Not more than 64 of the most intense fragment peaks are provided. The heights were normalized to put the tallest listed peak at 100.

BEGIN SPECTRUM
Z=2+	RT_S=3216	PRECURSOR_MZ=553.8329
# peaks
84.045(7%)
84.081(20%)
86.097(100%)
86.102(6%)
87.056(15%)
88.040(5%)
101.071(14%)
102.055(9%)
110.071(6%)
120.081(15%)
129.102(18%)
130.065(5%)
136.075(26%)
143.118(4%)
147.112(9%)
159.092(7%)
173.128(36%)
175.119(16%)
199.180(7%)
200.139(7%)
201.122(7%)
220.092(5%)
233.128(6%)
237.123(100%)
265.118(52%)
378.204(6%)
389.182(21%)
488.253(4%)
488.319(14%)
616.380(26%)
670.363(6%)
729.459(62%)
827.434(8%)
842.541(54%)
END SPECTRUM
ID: TYILQTVLR (confident)
Molecular formula: C51H87N13O14 | Calculated monoisotopic mass: 1105.6495 Da | Precursor error: +1.5 ppm | Share of listed intensity explained: 74% | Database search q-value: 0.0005 | Residues the ladder does not order: T1-Y2, T6-L8
Fragment assignments: immonium L/I 86.097, a2 237.123, y6 729.459, y7 842.541, b2 265.118, int. TV-CO 173.128, immonium Y 136.075, y5 616.380, y1 175.119, immonium Q 101.071, y4 488.319, immonium Q-NH3 84.045, int. TV 201.122, b3 378.204

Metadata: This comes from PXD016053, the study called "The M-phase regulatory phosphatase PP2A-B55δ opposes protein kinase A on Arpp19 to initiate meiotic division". Sample source (organism): Xenopus laevis. Proteins were proteolysed with trypsin. MS used: Q Exactive Plus.